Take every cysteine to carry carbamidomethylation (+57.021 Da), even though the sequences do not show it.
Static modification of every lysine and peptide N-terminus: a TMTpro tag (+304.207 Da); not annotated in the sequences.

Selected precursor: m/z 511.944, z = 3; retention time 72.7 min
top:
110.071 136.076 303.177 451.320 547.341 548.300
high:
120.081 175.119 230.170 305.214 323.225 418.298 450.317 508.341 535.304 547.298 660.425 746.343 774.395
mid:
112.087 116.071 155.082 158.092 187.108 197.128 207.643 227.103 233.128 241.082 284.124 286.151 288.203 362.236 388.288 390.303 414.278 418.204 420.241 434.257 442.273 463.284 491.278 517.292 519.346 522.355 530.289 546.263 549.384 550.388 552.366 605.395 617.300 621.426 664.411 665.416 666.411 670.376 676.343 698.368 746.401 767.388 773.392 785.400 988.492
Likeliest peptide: LELQEAQDQR (secure)
Modifications: only the fixed ones
Elemental formula: C58[13C]7H109N17[15N]2O23
Calculated mass: 1532.8119 Da
Explained intensity: 32%
Bonds covered: 9 of 9
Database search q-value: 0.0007
Taxon: Homo sapiens
Neutral mass: 1532.810 Da
Order not fixed by the main ion series: none
Fragment assignments:
mz,ion
112.087,immonium R-17
158.092,y1-17
175.119,y1
286.151,y2-17
303.177,y2
305.214,cleaved tag
390.303,a1
418.204,y3
418.298,b1
519.346,a2
546.263,y4
547.341,b2
617.300,y5
660.425,b3
746.343,y6

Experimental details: The sample is from Homo sapiens. Protease for the digest: trypsin. The mass spectrometer used was Orbitrap Exploris 480, with HCD as the fragmentation method.